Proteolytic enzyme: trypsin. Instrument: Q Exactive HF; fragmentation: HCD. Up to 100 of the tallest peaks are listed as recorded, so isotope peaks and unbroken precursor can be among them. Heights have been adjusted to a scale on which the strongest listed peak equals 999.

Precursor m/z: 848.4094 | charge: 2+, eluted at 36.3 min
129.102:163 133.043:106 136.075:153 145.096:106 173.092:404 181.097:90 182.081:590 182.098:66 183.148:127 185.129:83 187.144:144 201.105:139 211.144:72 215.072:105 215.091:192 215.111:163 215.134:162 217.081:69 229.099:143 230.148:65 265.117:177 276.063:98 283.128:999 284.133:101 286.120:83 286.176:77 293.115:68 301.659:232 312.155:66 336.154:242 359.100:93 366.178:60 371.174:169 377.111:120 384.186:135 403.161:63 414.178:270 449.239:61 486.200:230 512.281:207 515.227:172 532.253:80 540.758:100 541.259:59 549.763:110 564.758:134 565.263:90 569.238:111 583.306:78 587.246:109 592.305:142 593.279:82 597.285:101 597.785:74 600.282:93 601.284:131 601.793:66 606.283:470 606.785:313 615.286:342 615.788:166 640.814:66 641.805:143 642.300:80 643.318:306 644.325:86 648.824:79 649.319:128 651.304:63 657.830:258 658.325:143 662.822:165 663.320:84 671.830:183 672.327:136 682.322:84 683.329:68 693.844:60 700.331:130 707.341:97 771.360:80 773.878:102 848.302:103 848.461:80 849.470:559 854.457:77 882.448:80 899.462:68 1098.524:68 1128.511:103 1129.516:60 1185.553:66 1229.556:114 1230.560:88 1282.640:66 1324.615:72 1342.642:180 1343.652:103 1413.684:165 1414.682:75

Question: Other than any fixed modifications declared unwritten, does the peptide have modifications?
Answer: Yes - carbamidomethylation on C9.

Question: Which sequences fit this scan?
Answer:
#1 MPGQTKPLC(+57.02)DTLATY	99%

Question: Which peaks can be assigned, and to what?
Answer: 133.043 (imm(C(cam))), 136.075 (imm(Y)), 145.096 (internal AT-28), 173.092 (internal AT), 182.081 (y1), 183.148 (internal PL-28), 185.129 (internal LA), 201.105 (a2), 211.144 (internal PL), 217.081 (internal DT), 229.099 (b2), 230.148 (internal TK), 265.117 (y2-18), 276.063 (internal C(+57.02)D), 283.128 (y2), 284.133 (y2 M+1), 286.120 (b3), 286.176 (internal TLA), 336.154 (y3-18), 359.100 (internal C(+57.02)DT-18), 371.174 (internal PLC(+57.02)), 377.111 (internal C(+57.02)DT), 384.186 (internal PGQT), 414.178 (b4), 449.239 (y4-18), 486.200 (internal PLC(+57.02)D), 512.281 (internal PGQTK), 515.227 (b5), 564.758 (b10(2+)), 565.263 (b10(2+) M+1), 587.246 (internal PLC(+57.02)DT), 606.283 (b11-18(2+)), 606.785 (b11-18(2+) M+1), 615.286 (b11(2+)), 615.788 (b11(2+) M+1), 643.318 (b6), 644.325 (b6 M+1), 662.822 (b12-18(2+)), 663.320 (b12-18(2+) M+1), 671.830 (b12(2+)), 672.327 (b12(2+) M+1), 700.331 (internal PLC(+57.02)DTL), 707.341 (b13(2+)), 773.878 (y14-18(2+)), 1128.511 (b10), 1129.516 (b10 M+1), 1229.556 (b11), 1230.560 (b11 M+1), 1282.640 (y11), 1324.615 (b12-18), 1342.642 (b12), 1343.652 (b12 M+1), 1413.684 (b13), 1414.682 (b13 M+1)

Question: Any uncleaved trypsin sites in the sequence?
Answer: Zero missed sites.